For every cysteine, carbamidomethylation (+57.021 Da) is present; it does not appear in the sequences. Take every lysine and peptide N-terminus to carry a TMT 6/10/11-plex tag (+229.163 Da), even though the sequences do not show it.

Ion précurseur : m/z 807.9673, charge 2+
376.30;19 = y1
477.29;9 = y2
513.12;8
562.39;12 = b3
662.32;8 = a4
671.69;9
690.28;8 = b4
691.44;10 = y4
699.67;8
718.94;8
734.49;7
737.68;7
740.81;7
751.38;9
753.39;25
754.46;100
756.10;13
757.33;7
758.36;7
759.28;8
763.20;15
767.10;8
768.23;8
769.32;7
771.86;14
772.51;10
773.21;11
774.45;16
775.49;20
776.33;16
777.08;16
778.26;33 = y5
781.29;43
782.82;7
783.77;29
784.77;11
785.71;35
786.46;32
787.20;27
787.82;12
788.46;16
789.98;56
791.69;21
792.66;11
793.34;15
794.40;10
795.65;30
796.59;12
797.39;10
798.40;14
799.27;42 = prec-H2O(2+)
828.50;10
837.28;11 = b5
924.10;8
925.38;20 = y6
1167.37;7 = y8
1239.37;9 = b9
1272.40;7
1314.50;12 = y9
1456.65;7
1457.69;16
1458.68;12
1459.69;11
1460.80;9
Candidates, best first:
- AFNQFSTLTK (confidence 0.90)
PTMs: only the fixed ones
Elemental formula: C69[13C]8H121N15[15N]2O20
Error: +1.1 ppm
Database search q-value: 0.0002
From protein: Zinc finger protein 43 (ZNF43, P17038)
Taxon: Homo sapiens

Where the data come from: The sample under study is from Homo sapiens. Digestion of the proteins employed trypsin. Instrument and fragmentation method: Orbitrap Fusion, CID. Fragment tolerance: 0.5 m/z.